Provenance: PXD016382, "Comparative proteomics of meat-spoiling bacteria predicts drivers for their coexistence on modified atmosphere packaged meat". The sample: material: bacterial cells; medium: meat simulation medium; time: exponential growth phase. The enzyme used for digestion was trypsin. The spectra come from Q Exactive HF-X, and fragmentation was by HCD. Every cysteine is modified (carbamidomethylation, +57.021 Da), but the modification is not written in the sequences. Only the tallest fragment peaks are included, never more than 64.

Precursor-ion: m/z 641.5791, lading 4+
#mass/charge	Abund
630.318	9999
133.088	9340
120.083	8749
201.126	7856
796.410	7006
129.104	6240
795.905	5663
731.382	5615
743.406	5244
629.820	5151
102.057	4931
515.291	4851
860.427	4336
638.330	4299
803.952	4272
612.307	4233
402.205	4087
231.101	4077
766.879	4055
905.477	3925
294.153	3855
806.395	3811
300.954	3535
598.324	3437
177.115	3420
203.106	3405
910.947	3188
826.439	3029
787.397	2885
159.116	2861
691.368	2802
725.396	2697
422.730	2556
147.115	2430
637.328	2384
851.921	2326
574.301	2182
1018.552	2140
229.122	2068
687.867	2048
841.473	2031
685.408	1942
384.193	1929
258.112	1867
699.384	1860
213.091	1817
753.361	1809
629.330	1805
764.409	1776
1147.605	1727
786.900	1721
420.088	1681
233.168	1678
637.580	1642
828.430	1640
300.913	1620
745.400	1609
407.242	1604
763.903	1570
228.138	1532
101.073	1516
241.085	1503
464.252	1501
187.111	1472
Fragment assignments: 147.115: y1+ +K; 294.153: y2+ +M[Oxidation]; 407.242: y3+ +I; 691.368: y5+ +HF; 806.395: y6+ +D; 1018.552: y8+ +IV; 1147.605: y9+ +E; 574.301: y9++; 638.330: y10++ +Q; 687.867: y11++ +V; 731.382: y12++ +S; 795.905: y13++ +E; 860.427: y14++ +E; 910.947: y15++ +T; 229.122: b2+ +DL; 630.318: b6+; 743.406: b7+ +L; 422.730: b8++ +T; 129.104: y1-H2O+; 841.473: y7-CH4SO+; 629.330: y10-H2O++; 629.820: y10-NH3++; 699.384: y12-CH4SO++; 763.903: y13-CH4SO++; 786.900: y13-H2O++; 787.397: y13-NH3++; 828.430: y14-CH4SO++; 851.921: y14-NH3++; 612.307: b6-H2O+; 725.396: b7-H2O+; 826.439: b8-H2O+; 201.126: a2+; 637.328: prec-NH3++++; 159.116: internal SV-CO; 187.111: internal SV; 203.106: internal TE-CO; 213.091: internal TE-H2O; 228.138: internal VQ; 231.101: internal TE; 258.112: internal QE; 402.205: internal KN[Deamidated]GT; 101.073: Q immonium; 102.057: E immonium; 120.083: F immonium; 637.580: prec-NH3++++ 13C; 764.409: y13-CH4SO++ 13C; 796.410: y13++ 13C
Peptide: DLKN[Deamidated]GTLTEESVQEIVDHFIM[Oxidation]K - probable, 95%
Mods: deamidation on N4 and oxidation on M21
Formula: C111H179N27O40S
Theoretical neutral mass: 2562.2523 Da
Mass error: +13.6 ppm